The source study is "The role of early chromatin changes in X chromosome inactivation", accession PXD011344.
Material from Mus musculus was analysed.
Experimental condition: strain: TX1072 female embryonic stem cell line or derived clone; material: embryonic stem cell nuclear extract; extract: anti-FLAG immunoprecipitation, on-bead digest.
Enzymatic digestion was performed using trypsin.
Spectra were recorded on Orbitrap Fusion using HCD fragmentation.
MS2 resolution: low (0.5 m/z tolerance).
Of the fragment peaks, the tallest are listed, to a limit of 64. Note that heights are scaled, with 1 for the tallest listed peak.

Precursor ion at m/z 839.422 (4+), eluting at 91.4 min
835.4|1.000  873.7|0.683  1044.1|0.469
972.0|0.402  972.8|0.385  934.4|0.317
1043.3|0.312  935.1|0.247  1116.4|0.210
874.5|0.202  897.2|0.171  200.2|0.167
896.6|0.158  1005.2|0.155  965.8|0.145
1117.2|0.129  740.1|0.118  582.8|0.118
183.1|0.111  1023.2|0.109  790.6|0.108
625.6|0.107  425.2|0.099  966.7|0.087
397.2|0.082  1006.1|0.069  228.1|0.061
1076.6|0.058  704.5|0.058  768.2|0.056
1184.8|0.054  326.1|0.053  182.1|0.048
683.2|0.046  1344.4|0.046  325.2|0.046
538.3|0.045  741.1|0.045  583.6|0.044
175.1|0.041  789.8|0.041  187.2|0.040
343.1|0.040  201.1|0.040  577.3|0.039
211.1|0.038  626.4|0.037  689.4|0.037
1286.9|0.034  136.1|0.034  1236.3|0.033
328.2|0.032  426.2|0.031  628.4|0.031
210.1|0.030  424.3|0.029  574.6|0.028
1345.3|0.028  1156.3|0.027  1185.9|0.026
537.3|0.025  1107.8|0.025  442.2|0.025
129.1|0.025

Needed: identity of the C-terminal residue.
Arginine, R.

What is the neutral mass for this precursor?
The m/z less the proton mass (1.00728), all multiplied by 4, is 3353.659 Da.

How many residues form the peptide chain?
The peptide has 30 residues.

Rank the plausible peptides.
QVDVLIDTCHGEDALPNGLDVTFEVTELRR
Match confidence: 0.99
Other contenders: nothing close

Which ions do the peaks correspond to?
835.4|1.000[?]  873.7|0.683[y15++]  1044.1|0.469[?]
972.0|0.402[y26+++]  972.8|0.385[?]  934.4|0.317[y25+++]
1043.3|0.312[y28+++]  935.1|0.247[?]  1116.4|0.210[y20++]
874.5|0.202[?]  897.2|0.171[?]  200.2|0.167[a2]
896.6|0.158[y24+++]  1005.2|0.155[y27+++]  965.8|0.145[y17++]
1117.2|0.129[?]  740.1|0.118[?]  582.8|0.118[y15+++]
183.1|0.111[?]  1023.2|0.109[y18++]  790.6|0.108[?]
625.6|0.107[y10++]  425.2|0.099[b4-NH3]  966.7|0.087[?]
397.2|0.082[?]  1006.1|0.069[?]  228.1|0.061[b2]
1076.6|0.058[?]  704.5|0.058[?]  768.2|0.056[?]
1184.8|0.054[y21++]  326.1|0.053[b3-NH3]  182.1|0.048[?]
683.2|0.046[?]  1344.4|0.046[y24++]  325.2|0.046[b3-H2O]
538.3|0.045[b5-NH3]  741.1|0.045[?]  583.6|0.044[?]
175.1|0.041[y1]  789.8|0.041[?]  187.2|0.040[?]
343.1|0.040[b3]  201.1|0.040[?]  577.3|0.039[?]
211.1|0.038[b2-NH3]  626.4|0.037[?]  689.4|0.037[?]
1286.9|0.034[y23++]  136.1|0.034[?]  1236.3|0.033[y22++]
328.2|0.032[?]  426.2|0.031[?]  628.4|0.031[?]
210.1|0.030[b2-H2O]  424.3|0.029[b4-H2O]  574.6|0.028[?]
1345.3|0.028[?]  1156.3|0.027[?]  1185.9|0.026[?]
537.3|0.025[b5-H2O]  1107.8|0.025[?]  442.2|0.025[b4]
129.1|0.025[?]

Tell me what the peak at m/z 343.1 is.
The ion b3 accounts for m/z 343.1: the first 3 residues (QVD), charge 1+.

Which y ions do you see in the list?
y1, y10, y15, y17, y18, y20, y21, y22, y23, y24, y25, y26, y27 and y28.

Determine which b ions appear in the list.
b2, b3 and b4.

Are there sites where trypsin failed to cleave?
Missed sites: 1, after R29.